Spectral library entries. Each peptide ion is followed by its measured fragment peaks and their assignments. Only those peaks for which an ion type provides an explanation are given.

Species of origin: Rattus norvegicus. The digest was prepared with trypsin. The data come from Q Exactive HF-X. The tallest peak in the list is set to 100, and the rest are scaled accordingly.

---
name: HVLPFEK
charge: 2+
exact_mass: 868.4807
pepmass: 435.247
mz: [209.14, 224.14, 237.13, 245.13, 258.14, 276.16, 277.12, 332.21, 350.22, 358.21, 374.17, 423.22, 447.27, 502.27, 520.28, 594.34, 615.36, 633.36, 723.39, 732.43]
intensity: [100, 5, 81, 20, 45, 23, 4, 89, 73, 10, 30, 10, 10, 6, 72, 17, 7, 39, 5, 13]
label: ["a2+", "b4++", "b2+", "internal-PF", "y2-H2O+", "y2+", "internal-FE", "b3-H2O+", "b3+", "y6-NH3++", "internal-PFE", "y3+", "b4+", "y4-H2O+", "y4+", "b5+", "y5-H2O+", "y5+", "b6+", "y6+"]
Assignment confidence: almost certain

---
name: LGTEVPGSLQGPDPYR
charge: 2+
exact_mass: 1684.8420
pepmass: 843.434
mz: [213.09, 229.12, 231.10, 254.15, 270.11, 272.16, 288.12, 330.17, 355.20, 373.21, 383.19, 387.19, 401.20, 435.23, 472.28, 482.26, 500.28, 593.80, 647.31, 687.31, 704.34, 815.37, 832.40, 945.49, 1014.50, 1032.52, 1089.53, 1168.58, 1169.57, 1186.58, 1285.66]
intensity: [3, 3, 6, 6, 8, 5, 9, 3, 5, 3, 17, 7, 10, 48, 10, 13, 4, 15, 2, 2, 10, 2, 4, 2, 2, 2, 7, 2, 4, 100, 5]
label: ["internal-PD", "internal-EV", "internal-TE", "b3-H2O+", "internal-GPD", "b3+", "internal-GTE", "internal-TEV", "internal-PGSL", "a4+", "b4-H2O+", "internal-GTEV", "b4+", "y3+", "a5+", "b5-H2O+", "b5+", "y11++", "y5+", "y6-NH3+", "y6+", "y7-NH3+", "y7+", "y8+", "y9-H2O+", "y9+", "y10+", "y11-H2O+", "y11-NH3+", "y11+", "y12+"]
Assignment confidence: highly likely